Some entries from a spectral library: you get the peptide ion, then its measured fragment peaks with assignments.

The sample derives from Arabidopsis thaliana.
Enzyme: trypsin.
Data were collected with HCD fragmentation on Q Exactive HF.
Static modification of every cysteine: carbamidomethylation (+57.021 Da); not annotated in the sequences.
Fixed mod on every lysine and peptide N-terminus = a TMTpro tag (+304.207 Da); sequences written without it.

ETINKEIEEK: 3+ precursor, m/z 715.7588
110.072 / 34
173.150 / 12
175.119 / 22
230.170 / 100
232.177 / 21
305.214 / 48 [whole tag]
388.288 / 22
406.262 / 13 [a1]
434.257 / 44 [b1]
451.320 / 71 [y1]
491.279 / 8
522.358 / 13
535.306 / 22 [b2]
548.301 / 12
562.356 / 9 [y2-18]
564.404 / 8
580.363 / 25 [y2]
590.346 / 10
593.395 / 17
647.368 / 21
648.391 / 22 [b3]
662.393 / 22 [b6^2]
709.406 / 27 [y3]
718.406 / 9
721.456 / 9
760.452 / 33
762.432 / 13 [b4]
822.489 / 18 [y4]
951.532 / 11 [y5]
958.553 / 8
993.067 / 10
993.566 / 16
994.571 / 28
995.072 / 37
1273.705 / 9
1274.705 / 14
1275.703 / 20
1831.011 / 11
1833.020 / 12
1835.027 / 17
ID confidence: 99%

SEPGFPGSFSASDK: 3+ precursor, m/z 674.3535
110.072 / 25
120.081 / 100 [immonium F]
136.076 / 10
155.082 / 29 [int. PG]
156.077 / 11
207.113 / 8
214.119 / 9
224.103 / 32 [int. PGS-18]
230.171 / 34
232.177 / 9
242.114 / 30 [int. PGS]
305.214 / 28 [whole tag]
343.177 / 7
361.187 / 9
371.172 / 7
376.252 / 19
388.288 / 12
392.247 / 16 [b1]
418.298 / 8
451.320 / 65 [y1]
489.336 / 7
493.295 / 7 [a2]
521.290 / 51 [b2]
566.347 / 23 [y2]
617.355 / 8
619.381 / 9
653.380 / 43 [y3]
688.394 / 8
724.417 / 19 [y4]
748.423 / 9
793.437 / 7 [y5-18]
794.437 / 53 [a5]
806.460 / 8
811.449 / 22 [y5]
822.432 / 79 [b5]
1187.672 / 10
1188.679 / 11
1189.683 / 19
1190.687 / 29
1191.690 / 35
ID confidence: 99%